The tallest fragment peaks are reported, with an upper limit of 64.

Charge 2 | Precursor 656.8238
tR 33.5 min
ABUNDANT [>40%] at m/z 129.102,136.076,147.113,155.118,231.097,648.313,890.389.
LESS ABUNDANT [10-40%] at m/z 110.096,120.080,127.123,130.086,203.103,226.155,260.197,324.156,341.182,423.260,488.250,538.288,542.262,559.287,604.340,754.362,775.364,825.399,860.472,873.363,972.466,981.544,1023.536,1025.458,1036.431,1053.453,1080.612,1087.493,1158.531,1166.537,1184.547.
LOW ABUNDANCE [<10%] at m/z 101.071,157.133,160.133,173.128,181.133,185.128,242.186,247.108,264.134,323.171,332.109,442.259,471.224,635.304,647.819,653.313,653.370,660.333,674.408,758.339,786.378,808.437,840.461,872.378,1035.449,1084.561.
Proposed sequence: [+26.0157]-KADFATDDYLK 0.90
PTMs: an acetaldehyde adduct on the N-terminus; Calculated monoisotopic mass: 1311.6347 Da; Error: -1.2 ppm; Matched intensity: 78%; Stretches of unproven order: none
Peaks accounted for: precursor-17^2+ = 648.313 | b8 = 890.389 | immonium Y = 136.076 | y1 = 147.113 | y1-18 = 129.102 | b1 = 155.118 | b8-17 = 873.363 | y9 = 1087.493 | y2 = 260.197 | b9 = 1053.453 | y1-17 = 130.086 | y10 = 1158.531 | y3 = 423.260 | y8 = 972.466 | b7 = 775.364 | b3 = 341.182 | y4 = 538.288 | a1 = 127.123 | y7 = 825.399 | b5 = 559.287 | y6 = 754.362 | b9-17 = 1036.431 | b2 = 226.155 | immonium F = 120.080 | a9 = 1025.458 | b5-17 = 542.262 | b4 = 488.250 | b10 = 1166.537 | b3-17 = 324.156 | internal TDD = 332.109 | y5 = 653.313 | y5-18 = 635.304 | precursor-18^2+ = 647.819 | b8-18 = 872.378 | b7-17 = 758.339 | b3-18 = 323.171 | b9-18 = 1035.449 | b6 = 660.333 | y2-18 = 242.186 | b4-17 = 471.224

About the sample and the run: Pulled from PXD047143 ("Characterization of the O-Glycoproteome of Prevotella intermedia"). Sample from Prevotella intermedia ATCC 25611 = DSM 20706. The sample: strain: ATCC 25611. The digest was prepared with trypsin. What were the spectra measured on? Orbitrap Fusion Lumos.